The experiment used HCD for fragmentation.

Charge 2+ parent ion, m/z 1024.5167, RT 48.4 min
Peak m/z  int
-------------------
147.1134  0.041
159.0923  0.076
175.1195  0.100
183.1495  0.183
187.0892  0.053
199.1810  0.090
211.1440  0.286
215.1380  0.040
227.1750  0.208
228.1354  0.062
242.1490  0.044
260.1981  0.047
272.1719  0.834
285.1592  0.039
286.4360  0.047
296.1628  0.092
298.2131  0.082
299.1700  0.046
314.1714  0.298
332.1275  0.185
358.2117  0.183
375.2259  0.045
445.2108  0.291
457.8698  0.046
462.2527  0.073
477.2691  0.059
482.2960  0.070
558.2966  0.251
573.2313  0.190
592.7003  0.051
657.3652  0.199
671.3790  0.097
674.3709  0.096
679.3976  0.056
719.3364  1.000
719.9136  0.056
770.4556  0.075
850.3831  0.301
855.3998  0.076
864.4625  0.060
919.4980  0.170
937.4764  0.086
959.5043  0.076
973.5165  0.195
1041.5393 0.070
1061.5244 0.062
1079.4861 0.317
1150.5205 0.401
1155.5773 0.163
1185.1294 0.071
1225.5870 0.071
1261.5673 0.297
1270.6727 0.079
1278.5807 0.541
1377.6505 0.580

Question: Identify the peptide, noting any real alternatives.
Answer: LLAEMLVQATQMPC(cam)SLDK
Assignment confidence: confident

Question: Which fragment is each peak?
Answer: 719.3364 (y6); 1377.6505 (y12); 1278.5807 (y11); 1150.5205 (y10); 1079.4861 (y9); 850.3831 (y7); 314.1714 (int LAE); 1261.5673 (y11-NH3); 445.2108 (int LAEM); 558.2966 (b5); 227.1750 (b2); 573.2313 (int PC(cam)SLD); 332.1275 (int AEM); 671.3790 (b6); 296.1628 (int LAE-H2O); 199.1810 (a2); 298.2131 (b3); 770.4556 (b7); 462.2527 (y4); 228.1354 (int VQ); 299.1700 (int VQA); 375.2259 (y3); 147.1134 (y1)

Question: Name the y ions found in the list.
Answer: y1, y3, y4, y6, y7, y9, y10, y11 and y12.